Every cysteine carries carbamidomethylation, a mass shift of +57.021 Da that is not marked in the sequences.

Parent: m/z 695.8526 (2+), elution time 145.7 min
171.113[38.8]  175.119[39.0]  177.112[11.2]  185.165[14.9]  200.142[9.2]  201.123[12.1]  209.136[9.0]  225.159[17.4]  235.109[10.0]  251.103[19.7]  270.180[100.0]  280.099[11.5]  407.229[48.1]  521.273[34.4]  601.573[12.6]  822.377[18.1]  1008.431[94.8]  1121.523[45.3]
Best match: LGVLGEWDNPYK - secure, 99%
PTMs: none | Formula: C65H95N15O19 | Calculated mass: 1389.6929 Da | Precursor mass error: -1.6 ppm | Intensity explained: 69% | Protein's organism: Pseudomonas aeruginosa | Precursor neutral mass: 1389.691 Da | Order taken from the database: L1-G2, G5-E6, W7-D8, P10-K12
Peaks accounted for:
- 171.113: b(2)
- 270.180: b(3)
- 407.229: y(3)
- 521.273: y(4)
- 822.377: y(6)
- 1008.431: y(8)
- 1121.523: y(9)

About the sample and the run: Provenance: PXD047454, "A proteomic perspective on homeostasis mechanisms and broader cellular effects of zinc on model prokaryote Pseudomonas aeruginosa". The sample was prepared from Pseudomonas aeruginosa PAO1. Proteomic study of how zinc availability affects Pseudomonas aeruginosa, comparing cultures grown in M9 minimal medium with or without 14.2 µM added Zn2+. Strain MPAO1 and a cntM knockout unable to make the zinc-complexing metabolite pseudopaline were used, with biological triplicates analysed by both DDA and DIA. Recorded for this sample: material: cells; medium: M9 minimal medium; time: 16 h (mid-log phase). Digested with trypsin. Spectra from Q Exactive.